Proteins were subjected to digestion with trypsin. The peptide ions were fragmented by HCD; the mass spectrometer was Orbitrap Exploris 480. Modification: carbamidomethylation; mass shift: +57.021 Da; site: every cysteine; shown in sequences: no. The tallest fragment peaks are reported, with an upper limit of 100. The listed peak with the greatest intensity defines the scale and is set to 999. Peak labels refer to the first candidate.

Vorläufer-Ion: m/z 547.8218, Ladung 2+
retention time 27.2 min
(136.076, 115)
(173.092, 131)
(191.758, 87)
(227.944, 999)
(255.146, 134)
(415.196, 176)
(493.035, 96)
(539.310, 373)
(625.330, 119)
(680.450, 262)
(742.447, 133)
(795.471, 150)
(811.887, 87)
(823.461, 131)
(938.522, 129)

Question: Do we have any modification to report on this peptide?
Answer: No, none.

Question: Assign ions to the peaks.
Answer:
  680.450 y(6)
  938.522 y(8) +EE
  415.196 b(3) +REE
  625.330 b(5) +PL
  823.461 b(7) +VV
  255.146 y(2)-NH3
  795.471 a(7)
  539.310 precursor-NH3++

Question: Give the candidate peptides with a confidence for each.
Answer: REEPLVVPR (confident, 99%)

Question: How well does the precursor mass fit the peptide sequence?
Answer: That is an error of +4.2 ppm, since the calculated m/z is 547.8195.

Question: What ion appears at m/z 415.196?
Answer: At m/z 415.196: b(3), corresponding to the first 3 residues (REE), charge 1+.

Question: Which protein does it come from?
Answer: Probable cysteine--tRNA ligase, mitochondrial (Cars2, A0AAX6PTI2, Heterocephalus glaber), residues 53 to 61.

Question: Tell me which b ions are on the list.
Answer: b3, b5 and b7.